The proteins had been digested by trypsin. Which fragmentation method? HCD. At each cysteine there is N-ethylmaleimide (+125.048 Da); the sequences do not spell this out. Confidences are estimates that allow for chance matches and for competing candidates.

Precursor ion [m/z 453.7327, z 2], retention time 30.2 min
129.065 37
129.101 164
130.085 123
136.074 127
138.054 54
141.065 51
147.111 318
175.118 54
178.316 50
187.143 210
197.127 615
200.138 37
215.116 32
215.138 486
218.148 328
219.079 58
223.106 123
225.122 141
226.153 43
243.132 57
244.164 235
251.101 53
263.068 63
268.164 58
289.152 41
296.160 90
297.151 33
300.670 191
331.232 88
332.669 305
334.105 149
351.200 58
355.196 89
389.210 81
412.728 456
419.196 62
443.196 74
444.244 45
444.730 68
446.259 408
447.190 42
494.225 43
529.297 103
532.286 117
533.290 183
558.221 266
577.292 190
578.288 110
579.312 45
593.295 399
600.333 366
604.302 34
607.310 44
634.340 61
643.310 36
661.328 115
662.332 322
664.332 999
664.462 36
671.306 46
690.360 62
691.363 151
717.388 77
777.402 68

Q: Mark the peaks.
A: 664.332 [y6] | 215.138 [a2] | 446.259 [y4] | 593.295 [y5] | 600.333 [y6-CH4SO] | 218.148 [y2] | 147.111 [y1] | 332.669 [y6++] | 558.221 [b5-H2O] | 300.670 [y6-CH4SO++] | 129.101 [y1-H2O] | 334.105 [internal-AM[Oxidation]D] | 225.122 [b2-H2O] | 130.085 [y1-NH3] | 529.297 [y5-CH4SO] | 296.160 [b3-H2O] | 331.232 [y3] | 389.210 [y7++] | 443.196 [b4-H2O] | 444.730 [precursor-H2O++] | 263.068 [internal-M[Oxidation]D] | 219.079 [internal-AM[Oxidation]] | 243.132 [b2] | 671.306 [b6-H2O] | 447.190 [internal-LAM[Oxidation]D] | 200.138 [y2-H2O] | 297.151 [y5++] | 215.116 [y4-NH3++]

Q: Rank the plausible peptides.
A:
- ELAM[Oxidation]DIAK, probability 0.99

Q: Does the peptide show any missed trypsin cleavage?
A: No site was missed.

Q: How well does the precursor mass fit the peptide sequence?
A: The computed m/z is 453.7337; the error is therefore -2.2 ppm.

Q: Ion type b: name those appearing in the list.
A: b2.

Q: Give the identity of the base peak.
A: The ion at m/z 664.332 is y6, corresponding to the last 6 residues (AMDIAK), charge 1+.